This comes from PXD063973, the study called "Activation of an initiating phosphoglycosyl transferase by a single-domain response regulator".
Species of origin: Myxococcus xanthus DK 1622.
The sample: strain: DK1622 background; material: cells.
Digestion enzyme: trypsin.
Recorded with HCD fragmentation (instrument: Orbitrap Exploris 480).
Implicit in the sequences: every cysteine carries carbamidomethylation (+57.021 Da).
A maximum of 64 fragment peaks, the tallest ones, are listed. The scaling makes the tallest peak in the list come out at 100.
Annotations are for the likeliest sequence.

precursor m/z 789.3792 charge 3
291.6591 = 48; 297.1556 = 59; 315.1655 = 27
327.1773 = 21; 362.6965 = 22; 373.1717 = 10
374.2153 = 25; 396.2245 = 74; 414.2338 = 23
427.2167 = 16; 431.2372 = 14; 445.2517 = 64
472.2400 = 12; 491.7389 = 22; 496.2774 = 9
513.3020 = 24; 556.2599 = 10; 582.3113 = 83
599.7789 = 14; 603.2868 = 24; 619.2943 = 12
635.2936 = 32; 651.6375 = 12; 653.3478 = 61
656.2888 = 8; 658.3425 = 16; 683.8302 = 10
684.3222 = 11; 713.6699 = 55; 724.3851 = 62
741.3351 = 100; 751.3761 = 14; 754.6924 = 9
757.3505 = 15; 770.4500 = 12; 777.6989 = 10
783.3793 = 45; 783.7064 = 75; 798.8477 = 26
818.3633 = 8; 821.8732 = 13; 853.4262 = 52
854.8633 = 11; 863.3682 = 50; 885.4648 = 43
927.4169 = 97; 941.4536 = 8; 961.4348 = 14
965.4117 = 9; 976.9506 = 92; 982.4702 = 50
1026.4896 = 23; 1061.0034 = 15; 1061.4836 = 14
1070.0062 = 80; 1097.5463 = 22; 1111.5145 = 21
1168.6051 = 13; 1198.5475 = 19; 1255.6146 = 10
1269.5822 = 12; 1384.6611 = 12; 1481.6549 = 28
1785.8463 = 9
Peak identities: 291.66 (y5 2+) | 297.16 (b3-H2O) | 315.17 (b3) | 327.18 (y6 2+) | 362.70 (y7 2+) | 373.17 (int(KED)) | 374.22 (y3) | 396.22 (b4-H2O) | 414.23 (b4) | 427.22 (y8 2+) | 445.25 (y4) | 472.24 (int(VKED)) | 491.74 (y9 2+) | 496.28 (b5-NH3) | 513.30 (b5) | 556.26 (y10 2+) | 582.31 (y5) | 599.78 (y11 2+) | 635.29 (y12 2+) | 653.35 (y6) | 683.83 (b13-H2O 2+) | 684.32 (b13-NH3 2+) | 713.67 (y20 3+) | 724.39 (y7) | 741.34 (y14 2+) | 757.35 (b14 2+) | 783.38 (parent-H2O 3+) | 783.71 (parent-NH3 3+) | 798.85 (y15 2+) | 821.87 (b15 2+) | 853.43 (y8) | 854.86 (y16-NH3 2+) | 863.37 (y16 2+) | 885.46 (b8) | 927.42 (y17 2+) | 961.43 (b18 2+) | 976.95 (y18 2+) | 982.47 (y9) | 1026.49 (y19 2+) | 1061.48 (y20-NH3 2+) | 1070.01 (y20 2+) | 1097.55 (b10) | 1111.51 (y10) | 1198.55 (y11) | 1255.61 (b12) | 1269.58 (y12) | 1384.66 (b13) | 1481.65 (y14)
Best candidate: NLSVVKEDPDASEEEAAHAQAR (confidence 99%)
Organism: Myxococcus xanthus | Order taken from the database: N1-L2, P9-D10, Q20-R22